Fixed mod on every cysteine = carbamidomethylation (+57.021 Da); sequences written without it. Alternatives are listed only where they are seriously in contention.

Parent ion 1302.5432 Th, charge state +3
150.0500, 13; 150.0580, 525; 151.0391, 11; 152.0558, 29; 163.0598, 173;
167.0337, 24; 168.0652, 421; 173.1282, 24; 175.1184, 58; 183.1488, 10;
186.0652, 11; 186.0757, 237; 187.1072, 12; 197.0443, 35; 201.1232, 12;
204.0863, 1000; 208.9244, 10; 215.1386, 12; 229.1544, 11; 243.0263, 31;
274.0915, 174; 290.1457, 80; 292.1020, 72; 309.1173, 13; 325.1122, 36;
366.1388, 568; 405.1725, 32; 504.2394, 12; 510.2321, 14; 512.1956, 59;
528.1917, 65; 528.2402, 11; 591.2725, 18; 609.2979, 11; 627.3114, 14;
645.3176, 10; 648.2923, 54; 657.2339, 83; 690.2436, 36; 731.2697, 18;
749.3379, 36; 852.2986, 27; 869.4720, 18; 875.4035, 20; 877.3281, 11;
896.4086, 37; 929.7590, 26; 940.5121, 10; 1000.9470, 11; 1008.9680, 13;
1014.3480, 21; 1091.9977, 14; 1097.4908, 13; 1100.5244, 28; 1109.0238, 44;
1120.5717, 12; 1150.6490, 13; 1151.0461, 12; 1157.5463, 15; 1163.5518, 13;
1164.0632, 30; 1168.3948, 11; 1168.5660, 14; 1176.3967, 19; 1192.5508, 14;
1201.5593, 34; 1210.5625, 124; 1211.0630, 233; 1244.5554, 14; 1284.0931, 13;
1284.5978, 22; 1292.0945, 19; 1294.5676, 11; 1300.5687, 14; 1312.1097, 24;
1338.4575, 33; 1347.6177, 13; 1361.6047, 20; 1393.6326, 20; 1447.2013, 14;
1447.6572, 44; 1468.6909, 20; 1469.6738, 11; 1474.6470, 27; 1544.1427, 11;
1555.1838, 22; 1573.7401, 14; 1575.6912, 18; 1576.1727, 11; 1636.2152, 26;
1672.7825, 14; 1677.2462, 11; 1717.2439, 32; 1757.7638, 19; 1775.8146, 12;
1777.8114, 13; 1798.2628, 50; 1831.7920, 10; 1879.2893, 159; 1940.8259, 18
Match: SLGSGGSVSQLFSNFTGSVDDR plus an N-glycan near 1687 Da; its composition is open, taking the precursor as the M+2 isotope peak - 90%
Measured neutral mass: 3904.608 Da
Matched peaks:
HexNAc 204.0863
HexHexNAc 366.1388
HexNAc-2H2O 168.0652
HexNAc-H2O 186.0757
Y1^2 M+1 1211.0630
Y1^2 1210.5625
y2 290.1457
Hex2HexNAc 528.1917
HexHexNAcFuc 512.1956
y1 175.1184
y6 648.2923
Y0^2 1109.0238
y8 896.4086
y7 749.3379
y3 405.1725
Y2^2 1312.1097
a2 173.1282
Y5^2 1555.1838
b15 1468.6909
y5 591.2725
b8-H2O 627.3114
y11 1244.5554
y10 1097.4908
y20^2 1008.9680
int SV 187.1072
b12 1120.5717
y4 504.2394
b2 201.1232
b7-H2O 528.2402
b8 645.3176

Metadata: Protein cleavage by trypsin. MS/MS fragmentation: HCD.